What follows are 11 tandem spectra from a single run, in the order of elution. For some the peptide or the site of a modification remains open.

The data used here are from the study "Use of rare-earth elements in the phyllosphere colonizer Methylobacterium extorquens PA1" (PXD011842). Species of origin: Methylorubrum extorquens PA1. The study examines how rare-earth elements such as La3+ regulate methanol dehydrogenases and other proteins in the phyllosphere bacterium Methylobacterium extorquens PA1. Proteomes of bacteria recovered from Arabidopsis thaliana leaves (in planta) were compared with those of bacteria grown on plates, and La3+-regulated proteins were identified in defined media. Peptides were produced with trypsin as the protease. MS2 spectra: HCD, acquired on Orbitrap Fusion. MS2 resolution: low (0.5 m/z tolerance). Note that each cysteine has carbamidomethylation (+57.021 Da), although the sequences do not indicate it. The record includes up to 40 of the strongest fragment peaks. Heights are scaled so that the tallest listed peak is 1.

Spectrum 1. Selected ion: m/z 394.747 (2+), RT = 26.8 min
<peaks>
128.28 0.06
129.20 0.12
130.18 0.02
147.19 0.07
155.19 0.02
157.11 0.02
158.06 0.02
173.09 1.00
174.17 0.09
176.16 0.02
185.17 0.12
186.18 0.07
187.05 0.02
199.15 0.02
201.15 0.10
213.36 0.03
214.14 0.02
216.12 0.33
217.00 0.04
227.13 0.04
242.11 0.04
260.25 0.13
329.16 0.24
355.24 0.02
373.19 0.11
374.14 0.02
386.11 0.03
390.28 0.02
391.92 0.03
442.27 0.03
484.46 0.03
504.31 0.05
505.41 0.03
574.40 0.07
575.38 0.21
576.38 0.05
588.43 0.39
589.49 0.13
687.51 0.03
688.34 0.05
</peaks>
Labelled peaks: 147.19 (y1 +K); 373.19 (y3 +IL); 588.43 (y5 +SQ); 687.51 (y6 +V); 201.15 (b2 +TV); 129.20 (y1-H2O); 355.24 (y3-H2O); 173.09 (a2); 260.25 (y2 or a3); 374.14 (y3 13C); 589.49 (y5 13C)
Ranking:
- TVSQILK (very likely)
Observed mass: 787.479 Da

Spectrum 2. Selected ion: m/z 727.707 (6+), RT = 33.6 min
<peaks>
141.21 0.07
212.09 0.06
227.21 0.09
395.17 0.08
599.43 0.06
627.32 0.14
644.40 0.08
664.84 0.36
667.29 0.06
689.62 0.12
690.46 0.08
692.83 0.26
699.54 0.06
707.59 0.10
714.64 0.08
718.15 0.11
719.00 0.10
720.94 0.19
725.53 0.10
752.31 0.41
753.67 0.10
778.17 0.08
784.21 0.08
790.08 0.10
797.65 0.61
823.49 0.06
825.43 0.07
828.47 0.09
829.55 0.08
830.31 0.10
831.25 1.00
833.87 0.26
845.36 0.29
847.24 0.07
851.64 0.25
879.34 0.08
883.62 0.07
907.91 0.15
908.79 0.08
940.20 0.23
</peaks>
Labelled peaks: nothing assigned
Ranking: unidentified
Observed mass: 4360.198 Da

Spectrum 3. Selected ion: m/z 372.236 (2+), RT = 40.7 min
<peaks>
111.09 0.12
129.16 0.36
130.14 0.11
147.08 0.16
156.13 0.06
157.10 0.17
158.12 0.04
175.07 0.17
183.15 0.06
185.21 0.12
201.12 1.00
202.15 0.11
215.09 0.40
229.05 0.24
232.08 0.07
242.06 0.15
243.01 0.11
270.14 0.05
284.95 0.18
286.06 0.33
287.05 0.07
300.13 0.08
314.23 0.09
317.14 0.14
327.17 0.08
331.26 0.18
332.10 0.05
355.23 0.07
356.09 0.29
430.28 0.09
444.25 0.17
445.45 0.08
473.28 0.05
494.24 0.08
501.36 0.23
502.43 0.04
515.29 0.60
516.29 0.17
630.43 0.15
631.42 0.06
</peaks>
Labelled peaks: nothing assigned
Ranking: none found
Observed mass: 742.457 Da

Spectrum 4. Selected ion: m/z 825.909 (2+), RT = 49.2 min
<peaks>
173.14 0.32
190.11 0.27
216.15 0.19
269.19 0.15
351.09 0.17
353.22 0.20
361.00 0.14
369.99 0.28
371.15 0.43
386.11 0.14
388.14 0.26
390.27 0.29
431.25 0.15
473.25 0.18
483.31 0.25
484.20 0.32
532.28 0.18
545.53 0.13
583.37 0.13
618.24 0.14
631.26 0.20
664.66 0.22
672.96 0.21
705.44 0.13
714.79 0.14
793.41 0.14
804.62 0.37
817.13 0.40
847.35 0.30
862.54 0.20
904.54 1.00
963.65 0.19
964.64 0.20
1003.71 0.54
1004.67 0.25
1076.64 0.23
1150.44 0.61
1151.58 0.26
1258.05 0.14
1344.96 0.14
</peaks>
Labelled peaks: nothing assigned
Ranking: unidentified
Observed mass: 1649.803 Da

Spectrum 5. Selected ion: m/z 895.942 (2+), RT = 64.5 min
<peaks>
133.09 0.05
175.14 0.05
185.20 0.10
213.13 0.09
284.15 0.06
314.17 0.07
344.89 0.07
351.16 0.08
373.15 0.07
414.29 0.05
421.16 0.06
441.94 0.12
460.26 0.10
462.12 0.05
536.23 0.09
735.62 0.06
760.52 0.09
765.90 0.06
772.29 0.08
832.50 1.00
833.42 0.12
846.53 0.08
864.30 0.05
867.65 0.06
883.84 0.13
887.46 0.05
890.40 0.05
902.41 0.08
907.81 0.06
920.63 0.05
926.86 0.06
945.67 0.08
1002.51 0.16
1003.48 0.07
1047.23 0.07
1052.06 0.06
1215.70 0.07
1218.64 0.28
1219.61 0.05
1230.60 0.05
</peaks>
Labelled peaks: nothing assigned
Ranking: not identified
Observed mass: 1789.869 Da

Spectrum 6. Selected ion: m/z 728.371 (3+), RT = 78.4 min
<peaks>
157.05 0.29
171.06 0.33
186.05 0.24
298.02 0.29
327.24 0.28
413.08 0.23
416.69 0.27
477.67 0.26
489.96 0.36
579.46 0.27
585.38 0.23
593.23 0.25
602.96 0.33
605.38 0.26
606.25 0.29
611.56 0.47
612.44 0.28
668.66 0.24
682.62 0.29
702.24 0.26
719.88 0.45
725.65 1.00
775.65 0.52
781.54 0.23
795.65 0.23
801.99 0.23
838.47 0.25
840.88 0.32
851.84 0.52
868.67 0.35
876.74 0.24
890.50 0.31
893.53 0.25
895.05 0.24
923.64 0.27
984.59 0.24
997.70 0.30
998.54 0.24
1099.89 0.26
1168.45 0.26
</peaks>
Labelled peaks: nothing assigned
Ranking: no peptide assigned
Observed mass: 2182.091 Da

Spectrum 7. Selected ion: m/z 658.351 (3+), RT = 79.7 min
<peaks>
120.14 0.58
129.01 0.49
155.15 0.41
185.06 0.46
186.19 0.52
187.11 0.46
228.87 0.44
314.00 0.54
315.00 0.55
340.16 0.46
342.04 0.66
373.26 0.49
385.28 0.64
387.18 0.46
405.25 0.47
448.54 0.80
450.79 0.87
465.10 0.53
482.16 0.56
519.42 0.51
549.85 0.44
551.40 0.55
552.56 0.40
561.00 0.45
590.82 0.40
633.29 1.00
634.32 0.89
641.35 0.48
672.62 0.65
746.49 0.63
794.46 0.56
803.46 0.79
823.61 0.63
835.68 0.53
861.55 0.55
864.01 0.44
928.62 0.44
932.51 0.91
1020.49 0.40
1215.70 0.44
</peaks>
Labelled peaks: 405.25 (y3 +TER); 633.29 (y5 +DL); 746.49 (y6 +I); 803.46 (y7 +G); 932.51 (y8 +E); 1215.70 (y11 +GLI); 672.62 (y12++ +K); 794.46 (y14++ +PF); 129.01 (b2 +AG); 928.62 (b10); 465.10 (b10++); 835.68 (b17++); 120.14 (F immonium)
Ranking:
- AGAEGPFKGLIEGIDLTER (near certain)
Observed mass: 1972.031 Da

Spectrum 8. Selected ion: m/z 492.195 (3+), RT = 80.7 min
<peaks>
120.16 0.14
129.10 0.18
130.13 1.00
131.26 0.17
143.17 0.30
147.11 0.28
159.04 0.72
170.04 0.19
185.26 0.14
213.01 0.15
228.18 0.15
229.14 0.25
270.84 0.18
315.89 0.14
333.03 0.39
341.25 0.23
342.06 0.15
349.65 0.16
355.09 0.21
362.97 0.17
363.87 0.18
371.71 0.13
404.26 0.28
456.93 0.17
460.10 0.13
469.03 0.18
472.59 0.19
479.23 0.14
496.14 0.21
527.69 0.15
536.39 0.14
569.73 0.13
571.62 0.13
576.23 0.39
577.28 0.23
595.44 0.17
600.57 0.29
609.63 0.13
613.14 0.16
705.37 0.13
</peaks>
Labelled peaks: nothing assigned
Ranking: no confident match
Observed mass: 1473.563 Da

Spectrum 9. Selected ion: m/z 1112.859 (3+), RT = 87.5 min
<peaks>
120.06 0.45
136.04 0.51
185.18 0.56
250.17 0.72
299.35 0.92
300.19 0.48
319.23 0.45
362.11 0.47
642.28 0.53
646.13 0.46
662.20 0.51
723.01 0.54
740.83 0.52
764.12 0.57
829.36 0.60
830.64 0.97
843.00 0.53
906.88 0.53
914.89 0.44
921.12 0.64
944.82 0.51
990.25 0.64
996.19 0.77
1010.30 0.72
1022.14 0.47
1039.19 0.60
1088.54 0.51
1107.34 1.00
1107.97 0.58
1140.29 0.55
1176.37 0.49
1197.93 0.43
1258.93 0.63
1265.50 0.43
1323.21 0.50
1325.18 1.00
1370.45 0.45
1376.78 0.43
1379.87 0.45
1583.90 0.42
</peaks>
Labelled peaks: nothing assigned
Ranking: no confident match
Observed mass: 3335.555 Da

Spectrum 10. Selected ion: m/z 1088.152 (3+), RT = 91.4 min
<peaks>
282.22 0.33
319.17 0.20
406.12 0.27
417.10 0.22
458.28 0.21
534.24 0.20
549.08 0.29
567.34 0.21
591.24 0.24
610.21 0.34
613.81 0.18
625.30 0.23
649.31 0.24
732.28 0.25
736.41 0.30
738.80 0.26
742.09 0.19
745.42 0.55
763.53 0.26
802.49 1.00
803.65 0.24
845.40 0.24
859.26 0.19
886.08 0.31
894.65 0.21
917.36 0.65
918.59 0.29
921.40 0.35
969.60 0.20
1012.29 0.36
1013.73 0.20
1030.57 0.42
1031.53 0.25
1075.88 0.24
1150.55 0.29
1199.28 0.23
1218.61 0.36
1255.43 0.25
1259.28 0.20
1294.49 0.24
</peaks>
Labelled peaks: nothing assigned
Ranking: unassigned
Observed mass: 3261.434 Da

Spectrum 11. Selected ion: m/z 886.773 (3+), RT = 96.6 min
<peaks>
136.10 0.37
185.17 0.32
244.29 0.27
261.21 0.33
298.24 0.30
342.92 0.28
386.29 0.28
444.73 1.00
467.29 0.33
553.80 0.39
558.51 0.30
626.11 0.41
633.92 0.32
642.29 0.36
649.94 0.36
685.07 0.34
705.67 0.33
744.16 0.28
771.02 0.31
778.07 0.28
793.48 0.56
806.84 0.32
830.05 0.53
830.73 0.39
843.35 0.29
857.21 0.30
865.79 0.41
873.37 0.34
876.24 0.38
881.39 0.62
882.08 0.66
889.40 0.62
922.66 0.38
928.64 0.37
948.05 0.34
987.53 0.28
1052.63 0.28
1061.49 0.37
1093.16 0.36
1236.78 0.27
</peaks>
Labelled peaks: nothing assigned
Ranking: no confident match
Observed mass: 2657.297 Da